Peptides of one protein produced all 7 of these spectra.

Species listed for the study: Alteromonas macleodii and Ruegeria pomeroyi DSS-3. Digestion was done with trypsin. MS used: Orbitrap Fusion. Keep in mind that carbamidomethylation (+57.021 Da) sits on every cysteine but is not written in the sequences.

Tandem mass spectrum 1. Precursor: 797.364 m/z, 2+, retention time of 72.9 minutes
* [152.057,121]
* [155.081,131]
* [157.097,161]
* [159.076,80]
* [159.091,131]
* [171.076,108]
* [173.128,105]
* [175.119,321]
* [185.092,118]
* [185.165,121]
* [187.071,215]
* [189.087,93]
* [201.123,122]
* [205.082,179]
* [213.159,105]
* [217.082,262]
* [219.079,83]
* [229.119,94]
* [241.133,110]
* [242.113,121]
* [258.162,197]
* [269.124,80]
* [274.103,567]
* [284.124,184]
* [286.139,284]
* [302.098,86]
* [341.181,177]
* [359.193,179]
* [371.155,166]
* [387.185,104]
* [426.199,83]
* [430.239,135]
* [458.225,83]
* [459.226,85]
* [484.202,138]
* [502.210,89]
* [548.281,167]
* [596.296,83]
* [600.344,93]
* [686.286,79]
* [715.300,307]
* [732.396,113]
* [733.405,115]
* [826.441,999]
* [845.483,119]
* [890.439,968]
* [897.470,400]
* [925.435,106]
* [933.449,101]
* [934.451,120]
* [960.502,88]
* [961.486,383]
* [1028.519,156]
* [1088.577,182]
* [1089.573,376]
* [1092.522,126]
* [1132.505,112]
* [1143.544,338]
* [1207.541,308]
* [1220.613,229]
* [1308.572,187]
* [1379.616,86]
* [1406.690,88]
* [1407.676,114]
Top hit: TDGIDMAPEAVM[Oxidation]ATR, 99%
Marked peaks:
- 175.119: y1
- 189.087: a2
- 217.082: b2
- 274.103: b3
- 286.139: internal-DGI
- 359.193: a4
- 387.185: b4
- 430.239: y4-CH4SO
- 484.202: b5-H2O
- 502.210: b5
- 600.344: y6-CH4SO
- 686.286: b7-H2O
- 826.441: y8-CH4SO
- 890.439: y8
- 961.486: y9
- 1028.519: y10-CH4SO
- 1092.522: y10
- 1143.544: y11-CH4SO
- 1207.541: y11

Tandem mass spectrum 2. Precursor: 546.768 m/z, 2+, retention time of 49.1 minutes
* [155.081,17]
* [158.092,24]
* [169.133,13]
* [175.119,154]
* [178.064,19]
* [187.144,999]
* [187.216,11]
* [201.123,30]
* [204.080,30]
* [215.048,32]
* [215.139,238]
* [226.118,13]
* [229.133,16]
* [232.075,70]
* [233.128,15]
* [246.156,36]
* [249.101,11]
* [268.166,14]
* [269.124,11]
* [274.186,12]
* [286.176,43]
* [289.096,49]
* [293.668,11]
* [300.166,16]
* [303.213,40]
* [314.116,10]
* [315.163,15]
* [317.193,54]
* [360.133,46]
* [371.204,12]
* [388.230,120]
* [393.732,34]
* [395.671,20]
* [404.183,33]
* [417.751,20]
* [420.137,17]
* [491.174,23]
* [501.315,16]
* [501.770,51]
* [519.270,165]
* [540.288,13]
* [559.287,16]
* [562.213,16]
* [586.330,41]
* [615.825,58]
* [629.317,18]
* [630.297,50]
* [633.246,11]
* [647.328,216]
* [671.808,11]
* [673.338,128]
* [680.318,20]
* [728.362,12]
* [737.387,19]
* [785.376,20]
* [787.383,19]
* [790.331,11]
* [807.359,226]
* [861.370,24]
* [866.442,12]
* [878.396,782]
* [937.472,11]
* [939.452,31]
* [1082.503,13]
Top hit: TIACQMAAAR, 99%
Marked peaks:
- 158.092: y1-NH3
- 175.119: y1
- 187.144: a2
- 204.080: internal-AC-CO
- 215.139: b2
- 232.075: internal-AC
- 246.156: y2
- 268.166: b3-H2O
- 286.176: b3
- 289.096: internal-CQ
- 300.166: y3-NH3
- 317.193: y3
- 360.133: internal-ACQ
- 371.204: y4-NH3
- 388.230: y4
- 395.671: y7-NH3^2
- 404.183: y7^2
- 420.137: internal-CQM
- 491.174: internal-ACQM
- 519.270: y5
- 630.297: y6-NH3
- 647.328: y6
- 790.331: y7-NH3
- 807.359: y7
- 861.370: y8-NH3
- 878.396: y8

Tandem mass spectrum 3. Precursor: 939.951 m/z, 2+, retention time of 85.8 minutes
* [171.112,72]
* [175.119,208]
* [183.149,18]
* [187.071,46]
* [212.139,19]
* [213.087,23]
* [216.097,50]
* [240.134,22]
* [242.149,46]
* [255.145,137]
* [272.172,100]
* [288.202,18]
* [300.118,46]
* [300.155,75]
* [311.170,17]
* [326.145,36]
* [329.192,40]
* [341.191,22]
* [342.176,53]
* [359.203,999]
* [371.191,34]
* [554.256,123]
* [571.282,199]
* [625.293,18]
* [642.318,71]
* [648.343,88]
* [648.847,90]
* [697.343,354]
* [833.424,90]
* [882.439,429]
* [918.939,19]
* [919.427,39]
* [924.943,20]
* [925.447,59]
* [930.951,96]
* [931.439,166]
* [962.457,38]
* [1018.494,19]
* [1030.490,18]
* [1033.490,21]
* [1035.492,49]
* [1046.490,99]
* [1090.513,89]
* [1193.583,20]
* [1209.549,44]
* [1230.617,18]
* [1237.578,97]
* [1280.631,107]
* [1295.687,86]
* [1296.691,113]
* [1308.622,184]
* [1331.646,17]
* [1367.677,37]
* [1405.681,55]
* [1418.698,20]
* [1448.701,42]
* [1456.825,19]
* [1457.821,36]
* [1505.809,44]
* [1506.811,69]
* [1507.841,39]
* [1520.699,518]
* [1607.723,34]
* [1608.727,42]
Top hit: DAIADRFGAEYVPDSPR, 99%
Marked peaks:
- 175.119: y1
- 187.071: b2
- 213.087: internal-PD
- 255.145: y2-NH3
- 272.172: y2
- 300.118: internal-PDS
- 300.155: b3
- 341.191: y3-H2O
- 342.176: y3-NH3
- 359.203: y3
- 371.191: b4
- 554.256: y5-NH3
- 571.282: y5
- 625.293: b6-NH3
- 642.318: b6
- 697.343: y12^2
- 882.439: y16^2
- 930.951: parent-H2O^2
- 931.439: parent-NH3^2
- 962.457: y8
- 1018.494: a10
- 1033.490: y9
- 1046.490: b10
- 1090.513: y10
- 1209.549: b11
- 1237.578: y11
- 1280.631: a12
- 1308.622: b12
- 1405.681: b13
- 1520.699: b14
- 1607.723: b15
- 1608.727: b15+i

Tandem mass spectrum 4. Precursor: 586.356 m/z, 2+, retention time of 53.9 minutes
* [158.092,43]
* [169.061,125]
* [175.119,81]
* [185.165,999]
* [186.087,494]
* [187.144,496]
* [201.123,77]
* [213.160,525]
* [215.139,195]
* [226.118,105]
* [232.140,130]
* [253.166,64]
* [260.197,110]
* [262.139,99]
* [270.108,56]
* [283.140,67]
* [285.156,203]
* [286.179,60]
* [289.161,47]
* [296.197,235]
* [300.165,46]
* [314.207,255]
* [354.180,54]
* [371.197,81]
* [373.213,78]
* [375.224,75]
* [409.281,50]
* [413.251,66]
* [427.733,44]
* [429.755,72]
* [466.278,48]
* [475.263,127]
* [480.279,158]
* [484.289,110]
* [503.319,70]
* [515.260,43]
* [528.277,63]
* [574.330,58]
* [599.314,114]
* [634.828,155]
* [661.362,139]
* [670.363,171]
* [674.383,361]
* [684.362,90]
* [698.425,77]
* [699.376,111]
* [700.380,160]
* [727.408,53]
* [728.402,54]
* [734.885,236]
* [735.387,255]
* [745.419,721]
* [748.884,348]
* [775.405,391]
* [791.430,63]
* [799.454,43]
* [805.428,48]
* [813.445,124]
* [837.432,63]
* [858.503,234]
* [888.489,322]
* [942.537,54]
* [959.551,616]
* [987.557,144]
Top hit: LVTLAGNKLDK, 99%
Marked peaks:
- 185.165: a2
- 187.144: internal-TL-CO
- 201.123: internal-VT
- 213.160: b2
- 215.139: internal-TL
- 262.139: y2
- 296.197: b3-H2O
- 300.165: internal-GNK
- 314.207: b3
- 373.213: y7^2
- 375.224: y3
- 409.281: b4-H2O
- 413.251: internal-GNKL
- 429.755: y8^2
- 480.279: y9^2
- 503.319: y4
- 674.383: y6
- 727.408: y7-H2O
- 745.419: y7
- 858.503: y8
- 959.551: y9
Likely co-fragmented peptide: GQVINSVSVGGR [z=2] - y1 175.119, b2 186.087, y2 232.140, b3 285.156, y3 289.161, y5 475.263, y6 574.330, b6 599.314, y7 661.362, y8 775.405, y9 888.489, y10 987.557

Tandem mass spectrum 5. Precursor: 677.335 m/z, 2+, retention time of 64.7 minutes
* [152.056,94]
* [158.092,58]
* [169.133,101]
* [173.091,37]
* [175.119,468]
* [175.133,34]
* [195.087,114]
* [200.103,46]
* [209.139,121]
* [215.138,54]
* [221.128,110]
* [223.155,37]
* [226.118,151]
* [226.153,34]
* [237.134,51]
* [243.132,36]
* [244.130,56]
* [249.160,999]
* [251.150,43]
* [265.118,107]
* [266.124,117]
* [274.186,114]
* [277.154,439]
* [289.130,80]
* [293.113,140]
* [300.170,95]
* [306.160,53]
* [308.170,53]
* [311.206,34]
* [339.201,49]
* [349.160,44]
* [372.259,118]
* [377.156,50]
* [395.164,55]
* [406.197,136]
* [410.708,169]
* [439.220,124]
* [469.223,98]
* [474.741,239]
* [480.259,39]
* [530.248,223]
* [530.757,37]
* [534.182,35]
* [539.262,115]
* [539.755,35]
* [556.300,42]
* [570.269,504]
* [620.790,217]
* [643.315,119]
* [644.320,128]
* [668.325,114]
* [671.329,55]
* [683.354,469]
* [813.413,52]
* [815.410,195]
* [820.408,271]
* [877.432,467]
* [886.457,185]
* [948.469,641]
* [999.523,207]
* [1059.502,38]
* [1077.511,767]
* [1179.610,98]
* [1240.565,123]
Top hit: LYEAGHITYMR, 99%
Marked peaks:
- 158.092: y1-NH3
- 175.119: y1
- 195.087: internal-GH
- 215.138: internal-IT
- 223.155: internal-HI-CO
- 249.160: a2
- 251.150: internal-HI
- 265.118: internal-TY
- 266.124: internal-AGH
- 277.154: b2
- 289.130: y2-NH3
- 293.113: internal-YE
- 306.160: y2
- 308.170: internal-GHI
- 395.164: internal-EAGH
- 406.197: b3
- 410.708: y6^2
- 439.220: y7^2
- 469.223: y3
- 474.741: y8^2
- 530.248: y9-H2O^2
- 539.262: y9^2
- 570.269: y4
- 620.790: y10^2
- 668.325: parent-H2O^2
- 683.354: y5
- 820.408: y6
- 877.432: y7
- 948.469: y8
- 1059.502: y9-H2O
- 1077.511: y9
- 1240.565: y10

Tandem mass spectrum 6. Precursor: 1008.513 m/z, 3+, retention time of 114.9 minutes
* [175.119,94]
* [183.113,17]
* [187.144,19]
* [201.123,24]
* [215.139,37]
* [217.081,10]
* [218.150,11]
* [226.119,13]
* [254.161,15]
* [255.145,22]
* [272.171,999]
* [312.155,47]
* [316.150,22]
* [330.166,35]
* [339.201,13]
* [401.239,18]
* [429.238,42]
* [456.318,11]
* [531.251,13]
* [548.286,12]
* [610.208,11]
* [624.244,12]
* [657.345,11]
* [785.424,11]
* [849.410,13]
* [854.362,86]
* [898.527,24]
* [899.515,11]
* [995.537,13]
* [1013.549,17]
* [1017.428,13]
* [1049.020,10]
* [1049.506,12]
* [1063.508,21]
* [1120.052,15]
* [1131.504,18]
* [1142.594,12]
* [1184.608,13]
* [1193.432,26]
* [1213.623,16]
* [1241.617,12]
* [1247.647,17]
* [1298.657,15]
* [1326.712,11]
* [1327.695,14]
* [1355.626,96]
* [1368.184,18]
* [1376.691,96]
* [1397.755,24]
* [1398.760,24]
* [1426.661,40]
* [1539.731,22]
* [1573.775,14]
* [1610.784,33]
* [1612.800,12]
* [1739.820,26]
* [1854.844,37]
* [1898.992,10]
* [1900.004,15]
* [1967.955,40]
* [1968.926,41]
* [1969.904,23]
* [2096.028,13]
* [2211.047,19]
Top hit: ISEVLDKLDEALAPQLYPPREDGSDPR, 99%
Marked peaks:
- 175.119: y1
- 183.113: b2-H2O
- 201.123: b2
- 217.081: internal-SE
- 226.119: internal-PQ
- 254.161: y2-H2O
- 255.145: y2-NH3
- 272.171: y2
- 312.155: b3-H2O
- 316.150: internal-SEV
- 330.166: b3
- 339.201: internal-PQL
- 401.239: a4
- 429.238: b4
- 531.251: y5
- 657.345: b6
- 849.410: y15^2
- 898.527: b8
- 995.537: b9-H2O
- 1013.549: b9
- 1063.508: y19^2
- 1120.052: y20^2
- 1142.594: b10
- 1213.623: b11
- 1241.617: y22^2
- 1326.712: b12
- 1368.184: b25-NH3^2
- 1376.691: b25^2
- 1397.755: b13
- 1398.760: b13+i
- 1898.992: b17
- 1900.004: b17+i

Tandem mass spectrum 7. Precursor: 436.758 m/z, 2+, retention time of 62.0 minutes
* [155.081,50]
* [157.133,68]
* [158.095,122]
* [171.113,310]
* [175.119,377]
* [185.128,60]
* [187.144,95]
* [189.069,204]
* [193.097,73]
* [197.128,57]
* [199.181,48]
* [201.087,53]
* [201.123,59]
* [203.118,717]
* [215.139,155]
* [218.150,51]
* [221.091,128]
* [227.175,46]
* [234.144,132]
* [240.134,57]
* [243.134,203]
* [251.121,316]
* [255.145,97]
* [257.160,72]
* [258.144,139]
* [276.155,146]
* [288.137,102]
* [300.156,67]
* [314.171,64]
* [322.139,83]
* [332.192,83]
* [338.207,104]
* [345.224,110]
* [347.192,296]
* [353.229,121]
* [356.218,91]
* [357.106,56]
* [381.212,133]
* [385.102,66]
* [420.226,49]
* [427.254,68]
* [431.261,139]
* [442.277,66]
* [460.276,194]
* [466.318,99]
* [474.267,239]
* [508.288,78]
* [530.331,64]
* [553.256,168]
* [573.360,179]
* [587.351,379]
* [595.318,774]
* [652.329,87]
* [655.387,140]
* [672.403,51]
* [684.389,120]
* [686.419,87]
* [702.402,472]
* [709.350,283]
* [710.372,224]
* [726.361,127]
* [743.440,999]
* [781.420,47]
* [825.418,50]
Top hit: AVELLAEK, 99%
Marked peaks:
- 171.113: b2
- 258.144: y2-H2O
- 276.155: y2
- 300.156: b3
- 347.192: y3
- 460.276: y4
- 573.360: y5
- 684.389: y6-H2O
- 702.402: y6

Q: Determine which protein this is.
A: DNA topoisomerase 1 (topA, Q5LNX4, Ruegeria pomeroyi).

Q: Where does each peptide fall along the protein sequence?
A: LVTLAGNKLDK (212-222), LYEAGHITYMR (288-298), TDGIDMAPEAVMATR (299-313), DAIADRFGAEYVPDSPR (314-330), TIACQMAAAR (376-385), ISEVLDKLDEALAPQLYPPREDGSDPR (599-625), AVELLAEK (781-788).

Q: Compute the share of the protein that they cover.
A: A total of 99 of 880 residues (11%).